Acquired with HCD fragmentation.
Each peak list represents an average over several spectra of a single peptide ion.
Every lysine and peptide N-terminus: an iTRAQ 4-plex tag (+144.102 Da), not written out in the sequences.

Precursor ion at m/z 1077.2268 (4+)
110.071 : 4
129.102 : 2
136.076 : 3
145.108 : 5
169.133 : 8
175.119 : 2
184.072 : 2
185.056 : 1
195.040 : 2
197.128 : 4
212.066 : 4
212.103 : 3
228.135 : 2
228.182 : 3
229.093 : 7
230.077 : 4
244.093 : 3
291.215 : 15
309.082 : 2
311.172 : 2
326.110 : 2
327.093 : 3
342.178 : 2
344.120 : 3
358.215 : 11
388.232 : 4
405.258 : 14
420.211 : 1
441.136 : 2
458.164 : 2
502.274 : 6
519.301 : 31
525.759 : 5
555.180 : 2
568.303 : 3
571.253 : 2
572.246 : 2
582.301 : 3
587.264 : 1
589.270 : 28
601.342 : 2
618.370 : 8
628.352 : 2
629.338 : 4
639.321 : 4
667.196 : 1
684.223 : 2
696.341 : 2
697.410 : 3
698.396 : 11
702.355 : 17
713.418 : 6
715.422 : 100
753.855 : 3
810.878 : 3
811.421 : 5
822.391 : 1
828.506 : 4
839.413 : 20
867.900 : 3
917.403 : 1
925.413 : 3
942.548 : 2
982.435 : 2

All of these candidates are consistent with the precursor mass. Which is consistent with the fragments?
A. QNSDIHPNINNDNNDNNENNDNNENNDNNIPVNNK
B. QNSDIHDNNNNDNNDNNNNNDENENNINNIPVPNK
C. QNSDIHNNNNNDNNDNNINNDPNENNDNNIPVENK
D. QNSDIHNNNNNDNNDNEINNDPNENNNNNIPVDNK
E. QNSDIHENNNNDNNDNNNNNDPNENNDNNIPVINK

A. Matched b and y ion counts: 21 for A, 6 for B, 6 for C, 6 for D and 6 for E.

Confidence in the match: 99%
Annotation: 291.215 (y1) | 405.258 (y2) | 519.301 (y3) | 618.370 (y4) | 715.422 (y5) | 358.215 (y5++) | 828.506 (y6) | 942.548 (y7) | 589.270 (b4) | 702.355 (b5) | 839.413 (b6) | 420.211 (b6++) | 525.759 (b8++) | 582.301 (b9++) | 639.321 (b10++) | 696.341 (b11++) | 753.855 (b12++) | 810.878 (b13++) | 867.900 (b14++) | 925.413 (b15++) | 982.435 (b16++) | 388.232 (y2-NH3) | 502.274 (y3-NH3) | 601.342 (y4-NH3) | 698.396 (y5-NH3) | 572.246 (b4-NH3) | 822.391 (b6-NH3) | 811.421 (a6) | 169.133 (internal PV-CO) | 197.128 (internal PV) | 212.103 (internal PN) | 228.135 (internal NI) | 229.093 (internal NN) | 230.077 (internal ND) | 244.093 (internal NE) | 311.172 (internal PVN) | 342.178 (internal NIN) | 344.120 (internal NND) | 458.164 (internal NNDN) | 110.071 (H immonium) | 145.108 (tag ion)